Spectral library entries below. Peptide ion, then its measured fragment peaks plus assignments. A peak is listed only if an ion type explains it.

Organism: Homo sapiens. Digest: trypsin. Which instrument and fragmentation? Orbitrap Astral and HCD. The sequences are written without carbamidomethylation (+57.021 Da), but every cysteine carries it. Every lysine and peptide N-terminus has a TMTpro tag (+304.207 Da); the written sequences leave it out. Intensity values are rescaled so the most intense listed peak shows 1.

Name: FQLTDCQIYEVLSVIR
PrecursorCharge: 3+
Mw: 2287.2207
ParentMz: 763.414
mass: [136.078,158.092,175.119,387.268,404.121,474.302,481.262,580.342,587.384,676.400,686.450,693.431,794.467,815.497,909.495,978.555]
y: [0.34,0.22,0.74,0.55,0.23,0.24,0.25,0.58,0.33,0.19,0.24,0.75,0.26,0.65,0.54,1.00]
annotation: ["immonium Y","y(1)-NH3","y(1)","y(3)","int. DCQ","y(4)","y(8)-NH3^2+","b(2)","y(5)","b(3)-NH3","y(6)","b(3)","b(4)","y(7)","b(5)","y(8)"]
Probability correct: 0.99